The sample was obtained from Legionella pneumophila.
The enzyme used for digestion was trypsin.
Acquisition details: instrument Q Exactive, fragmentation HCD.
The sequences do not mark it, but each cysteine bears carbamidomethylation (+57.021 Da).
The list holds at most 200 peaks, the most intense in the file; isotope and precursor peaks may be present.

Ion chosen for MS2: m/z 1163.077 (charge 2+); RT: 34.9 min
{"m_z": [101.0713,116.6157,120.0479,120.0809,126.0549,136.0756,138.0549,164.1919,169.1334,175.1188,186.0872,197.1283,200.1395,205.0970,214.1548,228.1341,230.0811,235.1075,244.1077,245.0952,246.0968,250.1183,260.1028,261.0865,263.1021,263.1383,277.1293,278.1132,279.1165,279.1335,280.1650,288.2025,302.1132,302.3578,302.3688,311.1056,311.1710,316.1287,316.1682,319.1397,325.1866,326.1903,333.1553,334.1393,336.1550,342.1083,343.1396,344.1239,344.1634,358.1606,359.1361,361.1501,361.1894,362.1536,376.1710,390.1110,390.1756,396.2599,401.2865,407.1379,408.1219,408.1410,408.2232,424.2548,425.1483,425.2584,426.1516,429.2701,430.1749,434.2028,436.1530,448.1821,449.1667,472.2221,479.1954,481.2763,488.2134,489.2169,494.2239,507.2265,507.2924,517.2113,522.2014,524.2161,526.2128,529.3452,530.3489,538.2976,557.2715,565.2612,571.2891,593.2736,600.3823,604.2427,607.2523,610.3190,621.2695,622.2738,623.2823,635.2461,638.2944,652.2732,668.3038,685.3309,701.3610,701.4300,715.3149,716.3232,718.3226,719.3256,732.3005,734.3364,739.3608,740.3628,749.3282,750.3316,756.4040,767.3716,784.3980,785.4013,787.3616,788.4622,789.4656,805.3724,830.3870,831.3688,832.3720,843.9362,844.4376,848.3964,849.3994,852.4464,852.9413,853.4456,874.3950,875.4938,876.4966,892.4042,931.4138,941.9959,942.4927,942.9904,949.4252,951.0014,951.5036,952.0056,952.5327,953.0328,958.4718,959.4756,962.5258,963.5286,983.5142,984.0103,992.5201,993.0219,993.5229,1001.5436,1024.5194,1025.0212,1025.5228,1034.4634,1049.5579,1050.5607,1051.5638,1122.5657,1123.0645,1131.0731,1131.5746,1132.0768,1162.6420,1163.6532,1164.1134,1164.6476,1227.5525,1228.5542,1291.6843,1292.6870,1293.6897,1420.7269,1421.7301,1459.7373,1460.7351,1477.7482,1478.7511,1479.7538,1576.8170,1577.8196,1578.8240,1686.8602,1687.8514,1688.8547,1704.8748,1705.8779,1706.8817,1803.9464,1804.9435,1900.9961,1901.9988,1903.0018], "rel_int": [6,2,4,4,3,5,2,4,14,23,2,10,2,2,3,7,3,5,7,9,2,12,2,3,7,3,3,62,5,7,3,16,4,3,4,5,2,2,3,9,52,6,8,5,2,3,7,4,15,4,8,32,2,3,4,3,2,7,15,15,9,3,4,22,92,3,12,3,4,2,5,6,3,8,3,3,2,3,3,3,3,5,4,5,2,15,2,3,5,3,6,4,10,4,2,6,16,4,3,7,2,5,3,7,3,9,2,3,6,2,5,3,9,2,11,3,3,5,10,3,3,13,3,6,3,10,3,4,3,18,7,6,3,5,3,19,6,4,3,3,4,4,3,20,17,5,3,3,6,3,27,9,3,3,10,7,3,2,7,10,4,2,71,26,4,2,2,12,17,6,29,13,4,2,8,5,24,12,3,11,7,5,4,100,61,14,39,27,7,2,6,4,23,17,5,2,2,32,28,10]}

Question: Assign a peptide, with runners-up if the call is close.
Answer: NYM[Oxidation]PVQVGEEISSSSTAQIIR
How sure: 0.99

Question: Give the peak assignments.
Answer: 175.1188 y1 | 288.2025 y2 | 401.2865 y3 | 529.3452 y4 | 600.3823 y5 | 701.4300 y6 | 788.4622 y7 | 875.4938 y8 | 962.5258 y9 | 1049.5579 y10 | 1291.6843 y12 | 1420.7269 y13 | 1477.7482 y14 | 1576.8170 y15 | 1704.8748 y16 | 1803.9464 y17 | 1900.9961 y18 | 951.0014 y18^2+ | 1024.5194 y19^2+ | 278.1132 b2 | 425.1483 b3 | 522.2014 b4 | 621.2695 b5 | 749.3282 b6 | 848.3964 b7 | 1034.4634 b9 | 1459.7373 y14-18 | 1686.8602 y16-18 | 1687.8514 y16-17 | 843.9362 y16-18^2+ | 941.9959 y18-18^2+ | 942.4927 y18-17^2+ | 992.5201 y19-64^2+ | 260.1028 b2-18 | 261.0865 b2-17 | 361.1501 b3-64 | 407.1379 b3-18 | 408.1219 b3-17 | 557.2715 b5-64 | 604.2427 b5-17 | 685.3309 b6-64 | 732.3005 b6-17 | 784.3980 b7-64 | 830.3870 b7-18 | 831.3688 b7-17 | 250.1183 a2 | 593.2736 a5 | 1131.0731 parent-64^2+ | 169.1334 int. PV-28 | 197.1283 int. PV | 200.1395 int. VQ-28 | 228.1341 int. VQ | 245.0952 int. M[Oxidation]P | 311.1056 int. YM[Oxidation] | 325.1866 int. PVQ | 344.1634 int. M[Oxidation]PV | 424.2548 int. PVQV | 472.2221 int. M[Oxidation]PVQ | 481.2763 int. PVQVG | 507.2265 int. YM[Oxidation]PV | 610.3190 int. PVQVGE | 101.0713 Imm-Q | 136.0756 Imm-Y | 246.0968 int. M[Oxidation]P isotope | 279.1165 b2 isotope | 326.1903 int. PVQ isotope | 362.1536 b3-64 isotope | 408.1410 b3-18 isotope | 425.2584 int. PVQV isotope | 426.1516 b3 isotope | 530.3489 y4 isotope | 622.2738 b5 isotope | 623.2823 b5 2nd isotope | 750.3316 b6 isotope | 785.4013 b7-64 isotope | 789.4656 y7 isotope | 832.3720 b7-17 isotope | 844.4376 y16-18^2+ isotope | 849.3994 b7 isotope | 876.4966 y8 isotope | 942.9904 y18-17^2+ isotope | 951.5036 y18^2+ isotope | 952.0056 y18^2+ 2nd isotope | 963.5286 y9 isotope | 993.0219 y19-64^2+ isotope | 993.5229 y19-64^2+ 2nd isotope | 1025.0212 y19^2+ isotope | 1025.5228 y19^2+ 2nd isotope | 1050.5607 y10 isotope | 1051.5638 y10 2nd isotope | 1131.5746 parent-64^2+ isotope | 1132.0768 parent-64^2+ 2nd isotope | 1292.6870 y12 isotope | 1293.6897 y12 2nd isotope | 1421.7301 y13 isotope | 1460.7351 y14-18 isotope | 1478.7511 y14 isotope | 1479.7538 y14 2nd isotope | 1577.8196 y15 isotope | 1578.8240 y15 2nd isotope | 1688.8547 y16-17 isotope | 1705.8779 y16 isotope | 1706.8817 y16 2nd isotope | 1804.9435 y17 isotope | 1901.9988 y18 isotope | 1903.0018 y18 2nd isotope

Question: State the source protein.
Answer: Outer membrane protein assembly factor BamA (yaeT, A0A378K4Y5), residues 66 to 86 (other genes whose proteins hold it: 2).

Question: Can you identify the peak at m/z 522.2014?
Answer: The peak at m/z 522.2014 is the ion b4, which here means the first 4 residues (NYMP), charge 1+.